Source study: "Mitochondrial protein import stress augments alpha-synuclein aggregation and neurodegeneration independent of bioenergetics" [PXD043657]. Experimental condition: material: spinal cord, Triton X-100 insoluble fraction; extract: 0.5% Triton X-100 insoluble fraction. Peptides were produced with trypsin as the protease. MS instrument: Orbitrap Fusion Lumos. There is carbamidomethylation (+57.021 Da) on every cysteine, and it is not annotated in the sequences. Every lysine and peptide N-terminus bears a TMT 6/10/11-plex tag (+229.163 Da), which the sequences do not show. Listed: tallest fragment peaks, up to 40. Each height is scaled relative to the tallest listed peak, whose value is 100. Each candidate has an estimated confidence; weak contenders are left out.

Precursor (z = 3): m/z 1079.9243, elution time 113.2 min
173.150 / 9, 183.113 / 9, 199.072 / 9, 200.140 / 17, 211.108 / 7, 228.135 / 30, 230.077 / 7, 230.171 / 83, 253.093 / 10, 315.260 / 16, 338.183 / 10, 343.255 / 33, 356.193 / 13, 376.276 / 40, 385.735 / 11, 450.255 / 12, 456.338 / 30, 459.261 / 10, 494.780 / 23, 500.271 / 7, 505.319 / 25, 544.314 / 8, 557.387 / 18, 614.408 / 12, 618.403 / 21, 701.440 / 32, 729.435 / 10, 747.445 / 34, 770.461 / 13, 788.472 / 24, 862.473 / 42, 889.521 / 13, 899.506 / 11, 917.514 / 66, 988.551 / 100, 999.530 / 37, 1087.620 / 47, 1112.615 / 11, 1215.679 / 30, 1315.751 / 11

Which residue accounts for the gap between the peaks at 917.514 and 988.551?
The gap is 71.037, which matches alanine (A), residue mass 71.037.

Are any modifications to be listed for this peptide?
No, none to report.

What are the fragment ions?
| m/z | ion |
|---|---|
| 376.276 | y(1) +K |
| 505.319 | y(2) +E |
| 618.403 | y(3) +L |
| 747.445 | y(4) +E |
| 862.473 | y(5) +D |
| 999.530 | y(6) +H |
| 500.271 | y(6)++ |
| 1112.615 | y(7) +L |
| 343.255 | b(1) +L |
| 456.338 | b(2) +L |
| 557.387 | b(3) +T |
| 614.408 | b(4) +G |
| 701.440 | b(5) +S |
| 788.472 | b(6) +S |
| 917.514 | b(7) +E |
| 988.551 | b(8) +A |
| 1087.620 | b(9) +V |
| 1215.679 | b(10) +Q |
| 729.435 | y(4)-H2O |
| 770.461 | b(6)-H2O |
| 899.506 | b(7)-H2O |
| 315.260 | a(1) |
| 889.521 | a(7) |
| 200.140 | internal-VQ-CO |
| 228.135 | internal-VQ |
| 230.077 | internal-DN |
| 253.093 | internal-HD |
| 356.193 | internal-QVQ |
| 230.171 | tag ion |

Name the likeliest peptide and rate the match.
1. LLTGSSEAVQVQVDNLQNLHDELEK (prob. 0.99)

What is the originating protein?
Nesprin-1 (Syne1, Q6ZWR6), residues 7161 to 7185.

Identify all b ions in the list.
b1, b2, b3, b4, b5, b6, b7, b8, b9 and b10.